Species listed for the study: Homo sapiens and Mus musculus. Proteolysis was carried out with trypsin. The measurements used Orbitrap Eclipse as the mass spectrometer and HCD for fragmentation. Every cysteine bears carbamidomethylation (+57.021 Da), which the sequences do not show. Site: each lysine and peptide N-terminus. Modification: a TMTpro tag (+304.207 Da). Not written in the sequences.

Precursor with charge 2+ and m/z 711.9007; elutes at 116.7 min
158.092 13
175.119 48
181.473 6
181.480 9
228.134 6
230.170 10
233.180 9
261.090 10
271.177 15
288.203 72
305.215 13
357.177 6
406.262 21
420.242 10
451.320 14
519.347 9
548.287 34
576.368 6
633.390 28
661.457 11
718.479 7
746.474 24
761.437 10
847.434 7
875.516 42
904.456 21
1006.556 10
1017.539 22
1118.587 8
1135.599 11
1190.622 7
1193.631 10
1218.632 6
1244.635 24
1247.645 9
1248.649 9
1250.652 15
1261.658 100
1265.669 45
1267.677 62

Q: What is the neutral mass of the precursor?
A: Using (m/z − 1.00728) × 2, the mass is 1421.787 Da.

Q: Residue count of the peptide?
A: Peptide length = 10 residues.

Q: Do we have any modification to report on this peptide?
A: No, nothing to report.

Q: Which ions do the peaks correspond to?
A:
y1 +R: 175.119
y2 +L: 288.203
y4 +ME: 548.287
y7 +GLE: 847.434
y8 +G: 904.456
y9 +L: 1017.539
b1 +T: 406.262
b2 +L: 519.347
b3 +G: 576.368
b4 +G: 633.390
b5 +L: 746.474
b6 +E: 875.516
b7 +M: 1006.556
b8 +E: 1135.599
y1-NH3: 158.092
y2-NH3: 271.177
a5: 718.479
int(LGG): 228.134
int(EM): 261.090
int(GGLE): 357.177
whole tag: 305.215

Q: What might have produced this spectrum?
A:
1. TLGGLEMELR (confidence 99%)

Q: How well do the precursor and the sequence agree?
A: m/z (calc) = 711.9009; error = -0.3 ppm.

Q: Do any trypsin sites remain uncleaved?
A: The peptide contains none.

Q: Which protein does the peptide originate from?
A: Hypoxia up-regulated protein 1 (HYOU1, Q9Y4L1, Homo sapiens), residues 269 to 278; the same sequence is also encoded elsewhere (other genes: 1).

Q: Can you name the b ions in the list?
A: b1, b2, b3, b4, b5, b6, b7 and b8.